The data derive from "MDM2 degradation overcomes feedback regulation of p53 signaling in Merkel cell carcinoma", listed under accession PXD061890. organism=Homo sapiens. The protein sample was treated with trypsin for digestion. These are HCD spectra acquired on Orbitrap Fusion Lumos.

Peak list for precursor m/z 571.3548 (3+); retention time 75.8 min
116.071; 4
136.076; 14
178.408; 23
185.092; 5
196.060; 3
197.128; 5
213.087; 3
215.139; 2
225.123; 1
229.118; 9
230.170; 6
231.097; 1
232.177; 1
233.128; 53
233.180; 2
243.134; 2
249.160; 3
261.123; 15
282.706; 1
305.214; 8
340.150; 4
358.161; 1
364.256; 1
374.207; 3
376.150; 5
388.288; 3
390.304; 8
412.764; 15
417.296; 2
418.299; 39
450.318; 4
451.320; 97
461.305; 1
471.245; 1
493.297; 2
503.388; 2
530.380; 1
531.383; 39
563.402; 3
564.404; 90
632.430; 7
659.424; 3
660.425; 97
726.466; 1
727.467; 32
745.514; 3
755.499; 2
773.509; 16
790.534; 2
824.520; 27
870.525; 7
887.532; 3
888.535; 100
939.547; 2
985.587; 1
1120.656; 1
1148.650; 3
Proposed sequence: (+304.21)-LLEIDPYLK(+304.21)
P(correct): 0.99
Mods: a TMTpro tag on the N-terminus and a TMTpro tag on K9
Chemical formula: C69[13C]14H136N12[15N]4O21
Intensity explained: 91%
Bond coverage: 8 of 8
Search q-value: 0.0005
Protein: 1,4-alpha-glucan-branching enzyme (GBE1, Q04446)
Protein's organism: Homo sapiens
Residues the ladder does not order: none
Peaks accounted for:
116.071; 4 <n/a>
136.076; 14 <imm Y>
178.408; 23 <n/a>
185.092; 5 <int. DP-28>
196.060; 3 <n/a>
197.128; 5 <n/a>
213.087; 3 <int. DP>
215.139; 2 <int. LE-28>
225.123; 1 <int. LE-18>
229.118; 9 <int. ID>
230.170; 6 <n/a>
231.097; 1 <n/a>
232.177; 1 <n/a>
233.128; 53 <int. PY-28>
233.180; 2 <n/a>
243.134; 2 <int. LE>
249.160; 3 <n/a>
261.123; 15 <int. PY>
282.706; 1 <y2^2+>
305.214; 8 <intact tag>
340.150; 4 <int. EID-18>
358.161; 1 <int. EID>
364.256; 1 <n/a>
374.207; 3 <int. PYL>
376.150; 5 <int. DPY>
388.288; 3 <n/a>
390.304; 8 <a1>
412.764; 15 <y4^2+>
417.296; 2 <n/a>
418.299; 39 <b1>
450.318; 4 <n/a>
451.320; 97 <y1>
461.305; 1 <n/a>
471.245; 1 <int. LEID>
493.297; 2 <n/a>
503.388; 2 <a2>
530.380; 1 <n/a>
531.383; 39 <b2>
563.402; 3 <n/a>
564.404; 90 <y2>
632.430; 7 <a3>
659.424; 3 <n/a>
660.425; 97 <b3>
726.466; 1 <n/a>
727.467; 32 <y3>
745.514; 3 <a4>
755.499; 2 <b4-18>
773.509; 16 <b4>
790.534; 2 <n/a>
824.520; 27 <y4>
870.525; 7 <b5-18>
887.532; 3 <n/a>
888.535; 100 <b5>
939.547; 2 <y5>
985.587; 1 <b6>
1120.656; 1 <a7>
1148.650; 3 <b7>